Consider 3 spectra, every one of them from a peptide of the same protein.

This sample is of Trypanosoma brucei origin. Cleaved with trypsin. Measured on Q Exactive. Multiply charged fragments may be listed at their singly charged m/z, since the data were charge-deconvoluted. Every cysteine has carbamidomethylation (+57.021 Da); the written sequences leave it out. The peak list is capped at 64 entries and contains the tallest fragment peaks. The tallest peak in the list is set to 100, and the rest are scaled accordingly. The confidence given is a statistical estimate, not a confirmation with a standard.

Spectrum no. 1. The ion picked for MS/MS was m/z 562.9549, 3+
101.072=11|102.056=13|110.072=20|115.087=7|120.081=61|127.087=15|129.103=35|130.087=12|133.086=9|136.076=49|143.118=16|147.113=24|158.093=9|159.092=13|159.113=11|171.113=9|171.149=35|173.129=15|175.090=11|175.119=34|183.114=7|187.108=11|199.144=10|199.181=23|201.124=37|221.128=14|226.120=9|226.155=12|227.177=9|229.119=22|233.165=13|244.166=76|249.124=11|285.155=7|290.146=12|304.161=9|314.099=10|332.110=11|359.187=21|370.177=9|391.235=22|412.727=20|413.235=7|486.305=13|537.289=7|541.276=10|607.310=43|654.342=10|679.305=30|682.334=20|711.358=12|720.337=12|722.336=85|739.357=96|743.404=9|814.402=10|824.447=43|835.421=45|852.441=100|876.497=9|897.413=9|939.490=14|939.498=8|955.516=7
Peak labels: 147.113 [y1 +K]; 244.166 [y2 +P]; 391.235 [y3 +F]; 607.310 [y5 +SE]; 304.161 [y5++]; 722.336 [y6 +D]; 835.421 [y7 +L]; 359.187 [b3 +AMR]; 682.334 [b6 +PPE]; 739.357 [b7 +G]; 852.441 [b8 +L]; 129.103 [y1-H2O]; 130.087 [y1-NH3]; 226.155 [y2-H2O]; 175.090 [a2]; 654.342 [a6]; 711.358 [a7]; 824.447 [a8]; 143.118 [int(GL-CO)]; 171.113 [int(GL)]; 199.181 [int(LL-CO)]; 201.124 [int(LD-CO)]; 227.177 [int(LL)]; 229.119 [int(LD)]; 314.099 [int(DSE-H2O)]; 332.110 [int(DSE)]; 102.056 [imm. E]; 120.081 [imm. F]
Candidates: {"AMRPPEGLLDSEFPK": 0.99}

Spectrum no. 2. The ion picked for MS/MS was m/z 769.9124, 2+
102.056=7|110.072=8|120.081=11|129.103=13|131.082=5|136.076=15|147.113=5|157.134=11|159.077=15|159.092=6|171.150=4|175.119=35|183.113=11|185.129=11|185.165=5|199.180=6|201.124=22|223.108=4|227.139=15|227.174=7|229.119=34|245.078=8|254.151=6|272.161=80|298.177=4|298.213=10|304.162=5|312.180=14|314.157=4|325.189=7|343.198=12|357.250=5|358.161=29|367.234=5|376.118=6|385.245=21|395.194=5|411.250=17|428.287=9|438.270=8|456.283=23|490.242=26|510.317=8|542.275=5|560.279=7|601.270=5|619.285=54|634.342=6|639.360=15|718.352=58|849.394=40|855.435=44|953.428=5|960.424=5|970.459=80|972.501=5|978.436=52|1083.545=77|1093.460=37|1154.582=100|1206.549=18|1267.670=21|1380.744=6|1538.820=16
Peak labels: 175.119 [y1 +R]; 312.180 [y2 +H]; 411.250 [y3 +V]; 510.317 [y4 +V]; 639.360 [y5 +E]; 855.435 [y7 +SE]; 970.459 [y8 +D]; 1083.545 [y9 +L]; 542.275 [y9++]; 1154.582 [y10 +A]; 1267.670 [y11 +L]; 634.342 [y11++]; 1380.744 [y12 +L]; 159.077 [b2 +SA]; 272.161 [b3 +L]; 385.245 [b4 +L]; 456.283 [b5 +A]; 953.428 [y8-NH3]; 254.151 [b3-H2O]; 367.234 [b4-H2O]; 438.270 [b5-H2O]; 131.082 [a2]; 357.250 [a4]; 428.287 [a5]; 1538.820 [prec]; 157.134 [int(AL-CO)]; 185.129 [int(AL)]; 199.180 [int(LL-CO)]; 201.124 [int(LD-CO)]; 227.174 [int(LL)]; 229.119 [int(LD)]; 298.213 [int(ALL)]; 358.161 [int(EEV)]; 102.056 [imm. E]; 110.072 [imm. H]
Candidates: {"SALLALDSEEVVHR": 0.99}

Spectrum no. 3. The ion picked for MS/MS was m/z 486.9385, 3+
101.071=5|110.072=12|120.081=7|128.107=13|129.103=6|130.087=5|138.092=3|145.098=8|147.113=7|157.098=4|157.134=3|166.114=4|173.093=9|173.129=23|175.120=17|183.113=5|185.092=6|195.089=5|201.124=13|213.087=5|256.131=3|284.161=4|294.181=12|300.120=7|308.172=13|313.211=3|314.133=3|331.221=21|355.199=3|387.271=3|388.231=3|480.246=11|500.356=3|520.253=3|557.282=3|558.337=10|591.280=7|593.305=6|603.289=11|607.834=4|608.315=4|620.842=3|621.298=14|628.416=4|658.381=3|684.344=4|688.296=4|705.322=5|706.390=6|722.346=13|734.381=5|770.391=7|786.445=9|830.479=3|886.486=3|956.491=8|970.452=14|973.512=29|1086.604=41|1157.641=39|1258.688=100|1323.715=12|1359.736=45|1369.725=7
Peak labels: 175.120 [y1 +R]; 331.221 [y2 +R]; 166.114 [y2++]; 886.486 [y7]; 973.512 [y8 +S]; 1086.604 [y9 +L]; 1157.641 [y10 +A]; 1258.688 [y11 +T]; 1359.736 [y12 +T]; 201.124 [b2 +VT]; 313.211 [y2-H2O]; 557.282 [y4-NH3]; 770.391 [y6-NH3]; 956.491 [y8-NH3]; 620.842 [y11-H2O++]; 183.113 [b2-H2O]; 284.161 [b3-H2O]; 355.199 [b4-H2O]; 173.129 [a2]; 145.098 [int(TA-CO)]; 173.093 [int(TA)]; 101.071 [imm. Q]
Candidates: {"VTTALSVNVQDRR": 0.99}

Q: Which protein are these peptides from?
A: Uncharacterized protein (Tb03.28C22.990, Q57W98).

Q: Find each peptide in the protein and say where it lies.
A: VTTALSVNVQDRR (10-22), SALLALDSEEVVHR (36-49), AMRPPEGLLDSEFPK (52-66).

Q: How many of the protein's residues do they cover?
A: 42/156 residues (27%).